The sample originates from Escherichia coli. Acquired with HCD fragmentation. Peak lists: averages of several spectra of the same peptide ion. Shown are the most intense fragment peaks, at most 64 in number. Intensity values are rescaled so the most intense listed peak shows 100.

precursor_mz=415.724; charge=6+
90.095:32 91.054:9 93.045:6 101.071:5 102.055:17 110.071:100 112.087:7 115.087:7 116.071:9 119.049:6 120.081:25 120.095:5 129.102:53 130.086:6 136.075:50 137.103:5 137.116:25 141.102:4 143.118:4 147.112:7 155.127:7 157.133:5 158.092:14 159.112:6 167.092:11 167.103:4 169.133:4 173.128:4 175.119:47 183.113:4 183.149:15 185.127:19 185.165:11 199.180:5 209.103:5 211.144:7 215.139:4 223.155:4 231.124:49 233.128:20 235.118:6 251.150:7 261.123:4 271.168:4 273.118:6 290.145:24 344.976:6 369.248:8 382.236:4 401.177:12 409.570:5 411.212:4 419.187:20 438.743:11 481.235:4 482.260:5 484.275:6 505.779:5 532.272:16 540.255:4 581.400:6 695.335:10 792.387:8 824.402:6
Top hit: KVIGHLAHGNLEYKHPYLEDR
Reliability: 90%
Elemental formula: C113H173N33O31; Theoretical neutral mass: 2488.2975 Da; Matched intensity: 42%; Bond coverage: 6 of 20; From protein: ATP synthase gamma chain (atpG, P0ABA6); Residues: 51-71
Annotated peaks: [(110.07, "Imm-H"), (136.08, "Imm-Y"), (175.12, "y1"), (290.15, "y2"), (419.19, "y3"), (102.06, "Imm-E"), (532.27, "y4"), (158.09, "y1-NH3"), (401.18, "y3-H2O"), (695.34, "y5"), (792.39, "y6"), (112.09, "Imm-R-NH3"), (211.14, "b2-NH3"), (273.12, "y2-NH3"), (505.78, "b10-NH3++")]